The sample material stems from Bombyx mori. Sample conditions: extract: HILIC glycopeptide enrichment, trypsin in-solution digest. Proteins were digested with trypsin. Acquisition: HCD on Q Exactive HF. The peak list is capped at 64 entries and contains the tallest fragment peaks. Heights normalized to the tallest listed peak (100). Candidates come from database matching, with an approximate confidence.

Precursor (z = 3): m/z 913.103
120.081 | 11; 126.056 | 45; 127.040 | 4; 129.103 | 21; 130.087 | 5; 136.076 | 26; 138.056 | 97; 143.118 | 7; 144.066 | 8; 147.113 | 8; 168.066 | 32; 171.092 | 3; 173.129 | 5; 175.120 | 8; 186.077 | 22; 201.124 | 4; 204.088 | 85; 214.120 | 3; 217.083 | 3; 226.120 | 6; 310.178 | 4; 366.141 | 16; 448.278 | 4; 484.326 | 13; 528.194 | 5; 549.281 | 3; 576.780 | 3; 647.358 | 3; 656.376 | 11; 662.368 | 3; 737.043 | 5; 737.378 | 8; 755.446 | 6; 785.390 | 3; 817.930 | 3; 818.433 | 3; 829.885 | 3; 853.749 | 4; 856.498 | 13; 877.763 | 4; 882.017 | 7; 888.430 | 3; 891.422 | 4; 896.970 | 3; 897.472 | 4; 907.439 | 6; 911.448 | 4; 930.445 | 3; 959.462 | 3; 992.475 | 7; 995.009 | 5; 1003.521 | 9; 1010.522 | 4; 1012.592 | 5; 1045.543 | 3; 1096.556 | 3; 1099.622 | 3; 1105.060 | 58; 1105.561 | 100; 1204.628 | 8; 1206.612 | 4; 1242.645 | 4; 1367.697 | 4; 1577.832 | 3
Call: HTGPGVLSM(ox)ANAGADTNGSQFFITTVK
Assignment confidence: 60%
Also possible: something unlisted 40%
Fragment annotation: [(120.08, "imm F"), (129.10, "y1-H2O"), (130.09, "y1-NH3"), (147.11, "y1"), (448.28, "y4"), (549.28, "b6"), (576.78, "b12 2+"), (662.37, "b7"), (907.44, "prec-NH3 3+")]